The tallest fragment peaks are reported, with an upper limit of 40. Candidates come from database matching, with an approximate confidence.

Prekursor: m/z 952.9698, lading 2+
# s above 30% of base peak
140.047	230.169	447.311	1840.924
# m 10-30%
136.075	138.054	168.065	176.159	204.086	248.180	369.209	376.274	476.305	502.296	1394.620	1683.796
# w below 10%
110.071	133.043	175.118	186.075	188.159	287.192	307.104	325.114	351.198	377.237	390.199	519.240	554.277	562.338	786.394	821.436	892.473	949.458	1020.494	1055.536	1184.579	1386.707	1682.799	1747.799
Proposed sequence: [TMT6plex]-GM[Oxidation]WTEYAC[Carbamidomethyl]VDAK[TMT6plex], 0.75 or [TMT6plex]-GMW[Oxidation]TEYAC[Carbamidomethyl]VDAK[TMT6plex], 0.25
These differ only in where the modification sits.
Protein: Enoyl reductase (ER) domain-containing protein (NEMVEDRAFT_v1g86996, A7RMP3)
Taxon: Nematostella vectensis
Precursor neutral mass: 1903.925 Da
Ions assigned (top candidate): whole tag (230.169), y2 (447.311), y1 (376.274), b10-CH4SO (1394.620), Y immonium (136.075), b5-CH4SO (786.394), y6 (892.473), y3 (562.338), b1 (287.192), b6-CH4SO (949.458), y7 (1055.536), b7-CH4SO (1020.494), y8 (1184.579), C(cam) immonium (133.043), y5 (821.436)

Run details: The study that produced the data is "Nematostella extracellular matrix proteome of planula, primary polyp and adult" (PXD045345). Biological source: Nematostella vectensis. Sample conditions: material: decellularized mesoglea (extracellular matrix). The protein sample was treated with trypsin for digestion. Spectra were acquired on Q Exactive.